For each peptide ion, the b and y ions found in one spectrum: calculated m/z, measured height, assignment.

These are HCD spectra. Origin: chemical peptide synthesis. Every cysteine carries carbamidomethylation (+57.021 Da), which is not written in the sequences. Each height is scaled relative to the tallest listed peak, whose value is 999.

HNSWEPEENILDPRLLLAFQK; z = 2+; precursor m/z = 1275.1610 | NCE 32
252.109 172 b2
275.171 8 y2
339.141 53 b3
422.240 17 y3
493.277 27 y4
525.220 53 b4
606.361 11 y5
654.263 231 b5
832.529 10 y7
880.358 18 b7
948.533 9 y16^2
1009.401 25 b8
1085.683 999 y9
1123.444 22 b9
1200.710 13 y10
1202.108 10 b20^2
1206.632 15 y20^2
1236.528 28 b10
1313.794 8 y11
1349.612 13 b11
1464.639 270 b12
1540.921 15 y13
1896.059 59 y16

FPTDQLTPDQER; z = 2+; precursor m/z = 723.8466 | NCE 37
175.119 329 y1
245.128 227 b2
304.162 54 y2
346.176 56 b3
373.177 5 y6^2
432.220 782 y3
461.203 108 b4
547.247 81 y4
589.262 58 b5
644.300 999 y5
650.312 51 y11^2
745.348 649 y6
803.393 10 b7
858.432 442 y7
986.490 333 y8
1101.517 318 y9
1202.565 396 y10
1299.618 47 y11

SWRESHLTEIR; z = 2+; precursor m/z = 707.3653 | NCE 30
175.119 517 y1
288.203 999 y2
430.220 122 b3
499.246 72 b8^2
518.293 66 y4
563.767 364 b9^2
570.810 48 y9^2
620.309 137 b10^2
631.377 50 y5
768.436 74 y6
783.353 48 b6
984.511 244 y8
1126.528 825 b9
1239.612 231 b10

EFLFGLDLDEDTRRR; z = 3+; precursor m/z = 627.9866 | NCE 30
175.119 253 y1
244.164 2 y3^2
277.118 720 b2
294.688 129 y4^2
331.220 12 y2
352.202 50 y5^2
390.202 159 b3
416.723 257 y6^2
474.236 38 y7^2
487.321 2 y3
530.778 234 y8^2
537.271 7 b4
588.292 235 y9^2
594.292 5 b5
644.834 150 y10^2
673.345 999 y11^2
703.396 6 y5
707.376 3 b6
746.879 768 y12^2
803.421 317 y13^2
832.438 5 y6
854.420 1 b14^2
876.955 13 y14^2

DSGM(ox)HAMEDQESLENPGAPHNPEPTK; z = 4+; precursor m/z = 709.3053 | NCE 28
147.113 60 y1
203.066 59 b2
248.160 27 y2
308.113 21 b6^2
345.213 223 y3
382.196 22 y11^3
407.123 18 b4
411.709 22 y7^2
438.155 43 b8^2
460.235 175 y8^2
495.668 170 b9^2
495.754 31 y9^2
524.265 97 y10^2
529.930 31 y15^3
544.182 43 b5
559.698 247 b10^2
571.309 198 y5
572.791 999 y11^2
615.219 151 b6
624.219 198 b11^2
629.812 470 y12^2
667.735 84 b12^2
694.334 558 y13^2
724.277 27 b13^2
746.260 212 b7
750.876 323 y14^2
788.798 21 b14^2
794.392 610 y15^2
822.410 29 y7
858.913 191 y16^2
875.302 234 b8
919.463 415 y8
990.329 192 b9
1047.522 46 y10
1118.388 127 b10
1144.575 205 y11
1247.430 50 b11
1334.462 33 b12
1387.660 24 y13

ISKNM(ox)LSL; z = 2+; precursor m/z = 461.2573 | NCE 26
132.102 634 y1
201.123 322 b2
219.134 895 y2
295.652 33 b5^2
332.218 38 y3
352.194 115 b6^2
395.710 225 b7^2
590.297 227 b5
703.381 269 b6
721.391 340 y6
790.413 222 b7
808.423 999 y7

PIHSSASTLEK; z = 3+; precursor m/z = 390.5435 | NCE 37
147.113 999 y1
174.605 356 b3^2
211.144 74 b2
218.121 141 b4^2
261.637 177 b5^2
276.155 638 y2
348.203 681 b3
389.239 388 y3
435.235 91 b4
490.287 313 y4
522.267 166 b5
577.319 381 y5
593.304 77 b6
648.356 87 y6
680.336 61 b7
735.388 74 y7
822.420 80 y8

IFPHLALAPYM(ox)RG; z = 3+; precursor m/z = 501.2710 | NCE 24
232.140 5 y2
261.160 131 b2
271.623 5 y4^2
304.681 14 b5^2
320.150 999 y5^2
340.200 67 b6^2
355.668 120 y6^2
379.176 37 y3
396.742 58 b7^2
412.210 3 y7^2
432.261 32 b8^2
480.787 6 b9^2
495.271 28 b4
542.239 106 y4
572.800 74 y10^2
608.355 24 b5
621.327 503 y11^2
639.292 751 y5
679.393 155 b6
694.861 80 y12^2
710.329 95 y6
792.477 170 b7
823.413 44 y7
863.514 177 b8
894.450 38 y8
1007.534 37 y9